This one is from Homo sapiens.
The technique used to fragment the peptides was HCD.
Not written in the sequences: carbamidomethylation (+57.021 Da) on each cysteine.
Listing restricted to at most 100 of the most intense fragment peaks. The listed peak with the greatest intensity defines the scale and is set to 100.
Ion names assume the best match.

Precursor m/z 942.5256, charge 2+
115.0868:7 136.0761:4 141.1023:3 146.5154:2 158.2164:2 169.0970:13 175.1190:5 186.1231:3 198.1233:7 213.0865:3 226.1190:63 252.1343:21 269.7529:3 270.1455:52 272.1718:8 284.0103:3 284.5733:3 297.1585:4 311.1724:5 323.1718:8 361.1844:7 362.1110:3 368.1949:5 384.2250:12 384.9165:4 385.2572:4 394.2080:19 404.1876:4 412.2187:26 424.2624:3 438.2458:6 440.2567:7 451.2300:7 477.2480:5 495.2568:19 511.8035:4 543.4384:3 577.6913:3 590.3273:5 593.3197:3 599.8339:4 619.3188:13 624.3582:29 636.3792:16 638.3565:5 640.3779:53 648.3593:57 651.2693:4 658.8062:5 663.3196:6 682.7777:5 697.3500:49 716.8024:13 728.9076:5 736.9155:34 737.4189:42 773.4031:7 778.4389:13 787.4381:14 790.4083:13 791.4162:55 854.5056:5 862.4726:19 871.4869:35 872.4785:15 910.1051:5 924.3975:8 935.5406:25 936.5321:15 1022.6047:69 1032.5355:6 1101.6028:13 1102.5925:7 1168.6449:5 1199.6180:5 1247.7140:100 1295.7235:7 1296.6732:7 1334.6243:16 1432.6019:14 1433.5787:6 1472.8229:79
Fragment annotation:
- 175.1190: y1 +R
- 272.1718: y2 +P
- 385.2572: y3 +L
- 640.3779: y6 +PAS
- 854.5056: y8 +TI
- 1022.6047: y10 +PA
- 511.8035: y10(2+)
- 1247.7140: y12 +PQ
- 624.3582: y12(2+)
- 1472.8229: y14 +PQ
- 736.9155: y14(2+)
- 787.4381: y15(2+) +T
- 871.4869: y17(2+) +PA
- 311.1724: b4
- 412.2187: b5 +T
- 778.4389: y15-H2O(2+)
- 862.4726: y17-H2O(2+)
- 394.2080: b5-H2O
- 619.3188: b7-H2O
- 115.0868: a2
- 384.2250: a5
- 141.1023: int. AP-CO
- 169.0970: int. AP
- 198.1233: int. PQ-CO
- 226.1190: int. PQ
- 252.1343: int. PAT-H2O
- 270.1455: int. PAT
- 297.1585: int. QPA
- 323.1718: int. PQP
- 451.2300: int. PQPQ
- 495.2568: int. PATPQ
- 737.4189: y14(2+) isotope
Proposed peptides:
1. AAPATPQPQPATIPASLPR [confident]
PTMs: none
Calculated monoisotopic mass: 1883.0265 Da
Cleavages seen: 10 of 18
Protein: Docking protein 2 (DOK2, O60496)
Protein positions: 248-266
Organism: Homo sapiens
Residues the ladder does not order: P3-A4, P6-Q7, P8-Q9, P10-A11, T12-I13, P14-S16